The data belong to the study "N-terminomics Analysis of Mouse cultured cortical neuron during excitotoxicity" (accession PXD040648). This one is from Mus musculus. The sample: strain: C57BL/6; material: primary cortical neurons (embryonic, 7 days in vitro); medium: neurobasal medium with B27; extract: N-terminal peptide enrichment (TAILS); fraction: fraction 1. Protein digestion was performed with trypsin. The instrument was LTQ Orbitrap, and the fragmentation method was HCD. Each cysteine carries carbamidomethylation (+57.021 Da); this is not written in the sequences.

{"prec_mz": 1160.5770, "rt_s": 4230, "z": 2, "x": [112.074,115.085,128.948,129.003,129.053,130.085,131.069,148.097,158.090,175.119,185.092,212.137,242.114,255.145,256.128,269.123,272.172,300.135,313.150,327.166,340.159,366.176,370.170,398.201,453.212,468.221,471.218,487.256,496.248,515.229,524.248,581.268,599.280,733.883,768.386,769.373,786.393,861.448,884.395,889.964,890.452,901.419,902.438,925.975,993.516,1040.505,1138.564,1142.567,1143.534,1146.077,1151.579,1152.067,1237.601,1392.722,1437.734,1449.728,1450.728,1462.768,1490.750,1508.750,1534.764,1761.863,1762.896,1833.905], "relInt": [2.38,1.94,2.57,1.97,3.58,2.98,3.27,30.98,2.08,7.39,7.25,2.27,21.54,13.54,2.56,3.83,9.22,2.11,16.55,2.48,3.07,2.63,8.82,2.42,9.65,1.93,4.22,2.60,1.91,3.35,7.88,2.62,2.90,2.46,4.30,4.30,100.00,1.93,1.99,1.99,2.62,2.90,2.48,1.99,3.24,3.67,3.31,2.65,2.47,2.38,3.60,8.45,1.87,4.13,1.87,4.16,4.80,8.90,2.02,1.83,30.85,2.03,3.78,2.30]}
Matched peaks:
y1 175.12
y2 272.17
y4 487.26
y7 786.39
y8 901.42
y14^2 733.88
y17^2 861.45
y18^2 889.96
b2 185.09
b3 242.11
b4 313.15
b5 370.17
b6 471.22
b8 599.28
b18 1534.76
b21 1833.91
y1-NH3 158.09
y2-NH3 255.15
y7-H2O 768.39
y7-NH3 769.37
y8-NH3 884.40
y9-NH3 1040.51
y10-H2O 1138.56
y13-NH3 1392.72
y14-NH3 1449.73
y18-NH3 1761.86
b6-H2O 453.21
b7-H2O 524.25
b8-H2O 581.27
parent-H2O^2 1151.58
parent-NH3^2 1152.07
int. PAS 256.13
int. PMA 300.14
int. TAGP 327.17
int. PMASQ 515.23
y14-NH3 iso1 1450.73
Peptide call: [+42.0106]-AAGAGTAGPASGPGVVRDPMASQPR 0.99
PTMs: acetylation on the N-terminus
Cleavages seen: 13 of 24
Source protein: Telomeric repeat-binding factor 2 (Terf2, O35144)
Position in protein: 2-26
Protein's organism: Mus musculus
Precursor neutral mass: 2319.139 Da
Order taken from the database: A1-A2, P9-S11, G12-R17, P19-A21, S22-Q23